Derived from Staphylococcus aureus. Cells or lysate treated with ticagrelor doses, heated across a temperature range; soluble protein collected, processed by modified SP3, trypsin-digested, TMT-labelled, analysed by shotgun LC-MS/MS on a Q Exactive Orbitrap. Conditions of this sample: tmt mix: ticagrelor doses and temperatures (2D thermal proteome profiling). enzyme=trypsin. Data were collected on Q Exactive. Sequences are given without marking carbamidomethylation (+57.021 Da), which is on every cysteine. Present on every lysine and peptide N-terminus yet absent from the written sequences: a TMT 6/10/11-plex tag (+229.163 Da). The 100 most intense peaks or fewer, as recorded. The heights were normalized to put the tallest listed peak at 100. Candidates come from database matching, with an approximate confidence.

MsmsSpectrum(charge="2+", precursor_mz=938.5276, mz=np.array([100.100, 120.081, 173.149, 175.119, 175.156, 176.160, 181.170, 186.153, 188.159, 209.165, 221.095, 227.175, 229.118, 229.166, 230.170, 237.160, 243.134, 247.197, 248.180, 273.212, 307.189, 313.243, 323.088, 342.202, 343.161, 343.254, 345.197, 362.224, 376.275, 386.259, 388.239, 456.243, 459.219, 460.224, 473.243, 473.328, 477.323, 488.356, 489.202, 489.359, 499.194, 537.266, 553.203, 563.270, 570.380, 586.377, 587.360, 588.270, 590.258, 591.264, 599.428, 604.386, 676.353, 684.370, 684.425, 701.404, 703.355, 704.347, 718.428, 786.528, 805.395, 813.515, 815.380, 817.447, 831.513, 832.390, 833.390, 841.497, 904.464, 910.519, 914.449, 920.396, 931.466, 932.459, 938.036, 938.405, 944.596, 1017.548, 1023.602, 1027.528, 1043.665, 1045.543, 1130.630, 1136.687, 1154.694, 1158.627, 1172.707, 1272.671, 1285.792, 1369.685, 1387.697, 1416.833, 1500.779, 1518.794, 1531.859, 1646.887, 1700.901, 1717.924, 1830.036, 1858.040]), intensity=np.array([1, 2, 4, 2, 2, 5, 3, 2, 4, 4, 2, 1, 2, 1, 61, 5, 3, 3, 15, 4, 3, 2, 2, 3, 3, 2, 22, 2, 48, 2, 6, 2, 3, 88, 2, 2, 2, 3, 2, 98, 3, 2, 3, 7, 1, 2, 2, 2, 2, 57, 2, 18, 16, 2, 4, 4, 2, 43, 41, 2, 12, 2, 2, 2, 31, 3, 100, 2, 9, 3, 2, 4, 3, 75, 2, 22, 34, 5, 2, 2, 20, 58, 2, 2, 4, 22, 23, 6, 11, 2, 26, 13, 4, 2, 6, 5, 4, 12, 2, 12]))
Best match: DDMIEVLINDLK, very strong, 99%
Modified residues: only the fixed ones
Chemical formula: C77[13C]8H144N16[15N]2O26S
Theoretical neutral mass: 1875.0429 Da
Precursor error: -1.2 ppm
Backbone bonds with an ion: 11 of 11
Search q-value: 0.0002
Measured neutral mass: 1875.041 Da
Assigned peaks: internal LI at 227.175, internal EV at 229.118, whole tag at 230.170, internal IE at 243.134, internal IEV at 342.202, internal IND at 343.161, b1 at 345.197, y1 at 376.275, internal LIND at 456.243, b2 at 460.224, internal MIEV at 473.243, internal DMIE at 489.202, y2 at 489.359, a3 at 563.270, y3-H2O at 586.377, y3-NH3 at 587.360, b3 at 591.264, y3 at 604.386, a4 at 676.353, y4-NH3 at 701.404, b4 at 704.347, y4 at 718.428, a5 at 805.395, b5-H2O at 815.380, y5 at 831.513, b5 at 833.390, a6 at 904.464, b6-H2O at 914.449, b6 at 932.459, y6 at 944.596, a7 at 1017.548, b7-H2O at 1027.528, y7 at 1043.665, b7 at 1045.543, a8 at 1130.630, y8-H2O at 1154.694, b8 at 1158.627, y8 at 1172.707, b9 at 1272.671, y9 at 1285.792, b10-H2O at 1369.685, b10 at 1387.697, y10 at 1416.833, b11 at 1500.779, y11 at 1531.859